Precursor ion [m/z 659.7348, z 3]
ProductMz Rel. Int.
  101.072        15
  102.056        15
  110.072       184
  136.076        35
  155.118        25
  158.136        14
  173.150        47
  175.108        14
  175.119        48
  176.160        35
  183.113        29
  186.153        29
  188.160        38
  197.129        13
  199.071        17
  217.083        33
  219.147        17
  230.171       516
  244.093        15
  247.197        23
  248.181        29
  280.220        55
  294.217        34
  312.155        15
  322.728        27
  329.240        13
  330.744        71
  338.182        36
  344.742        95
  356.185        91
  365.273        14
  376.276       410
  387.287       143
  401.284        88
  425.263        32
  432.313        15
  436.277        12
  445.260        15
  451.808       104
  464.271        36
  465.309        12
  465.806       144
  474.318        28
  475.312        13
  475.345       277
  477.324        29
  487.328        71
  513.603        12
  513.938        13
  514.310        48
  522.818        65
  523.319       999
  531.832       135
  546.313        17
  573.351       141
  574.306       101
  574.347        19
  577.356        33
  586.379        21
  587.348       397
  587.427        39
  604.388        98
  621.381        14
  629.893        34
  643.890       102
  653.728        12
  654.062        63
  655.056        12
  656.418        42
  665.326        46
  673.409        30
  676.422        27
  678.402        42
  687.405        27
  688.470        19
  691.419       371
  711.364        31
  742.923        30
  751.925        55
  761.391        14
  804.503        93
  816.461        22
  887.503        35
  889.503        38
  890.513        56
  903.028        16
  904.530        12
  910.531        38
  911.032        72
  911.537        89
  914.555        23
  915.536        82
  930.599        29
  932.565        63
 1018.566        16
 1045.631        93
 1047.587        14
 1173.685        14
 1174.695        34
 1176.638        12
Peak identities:
m/z 376.276: y_1
m/z 475.345: y_2
m/z 604.388: y_3
m/z 804.503: y_5
m/z 932.565: y_6
m/z 1045.631: b_7
m/z 523.319: b_7^2
m/z 1173.685: b_8
m/z 587.348: b_8^2
m/z 687.405: b_10^2
m/z 751.925: b_11^2
m/z 586.379: y_3-18
m/z 914.555: y_6-18
m/z 915.536: y_6-17
m/z 514.310: b_7-18^2
m/z 678.402: b_10-18^2
m/z 742.923: b_11-18^2
m/z 653.728: precursor-18^3
m/z 654.062: precursor-17^3
m/z 101.072: immonium Q
m/z 102.056: immonium E
m/z 230.171: tag ion
Top candidate: (tmt)-KAFLEARQSLEVK(tmt)
Confidence: less likely

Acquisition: The sample was taken from Mus musculus. Sample details: strain: C57BL/6 background; material: tibialis anterior muscle; health: mixed: healthy and Duchenne muscular dystrophy models; time: 80 weeks of age; multiplexed genotypes: wild type, mdx, mdx52 (3 mice each); fraction: IEF fraction 64. Cleaved with trypsin. Instrument and fragmentation method: Q Exactive, HCD.